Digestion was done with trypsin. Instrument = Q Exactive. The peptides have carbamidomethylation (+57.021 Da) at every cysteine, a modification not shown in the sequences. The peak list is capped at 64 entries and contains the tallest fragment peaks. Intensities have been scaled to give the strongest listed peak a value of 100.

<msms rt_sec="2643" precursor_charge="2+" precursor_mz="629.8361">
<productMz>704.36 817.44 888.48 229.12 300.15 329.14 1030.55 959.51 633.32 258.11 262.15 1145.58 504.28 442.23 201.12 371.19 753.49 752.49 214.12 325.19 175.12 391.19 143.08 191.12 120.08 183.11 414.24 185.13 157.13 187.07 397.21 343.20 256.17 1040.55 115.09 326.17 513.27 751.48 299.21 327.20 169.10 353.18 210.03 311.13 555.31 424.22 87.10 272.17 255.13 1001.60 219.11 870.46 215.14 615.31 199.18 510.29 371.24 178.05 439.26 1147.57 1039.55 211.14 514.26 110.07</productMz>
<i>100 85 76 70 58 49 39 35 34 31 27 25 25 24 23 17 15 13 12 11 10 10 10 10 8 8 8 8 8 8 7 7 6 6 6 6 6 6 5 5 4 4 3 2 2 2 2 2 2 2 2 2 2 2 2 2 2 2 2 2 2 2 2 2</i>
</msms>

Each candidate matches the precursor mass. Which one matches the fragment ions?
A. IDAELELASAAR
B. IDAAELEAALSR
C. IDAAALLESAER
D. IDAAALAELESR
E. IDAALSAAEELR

IDAAALAELESR (D). b and y ions matched: 6 for A, 9 for B, 12 for C, 16 for D and 8 for E.

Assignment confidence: confident
Marked peaks: {"704.36": "y(6)", "817.44": "y(7)", "888.48": "y(8)", "229.12": "b(2)", "300.15": "b(3)", "329.14": "DAAA internal", "1030.55": "y(10)", "959.51": "y(9)", "633.32": "y(5)", "258.11": "DAA internal", "262.15": "y(2)", "1145.58": "y(11)", "504.28": "y(4)", "442.23": "b(5)", "201.12": "a(2)", "371.19": "b(4)", "214.12": "AAA internal", "175.12": "y(1)", "391.19": "y(3)", "143.08": "AA internal", "414.24": "a(5)", "185.13": "AL internal", "157.13": "AL-CO internal", "187.07": "DA internal", "343.20": "a(4)", "256.17": "AAL internal", "115.09": "AA-CO internal", "327.20": "AAAL internal", "353.18": "b(4)-H2O", "555.31": "b(6)", "424.22": "b(5)-H2O", "870.46": "y(8)-H2O", "615.31": "y(5)-H2O"}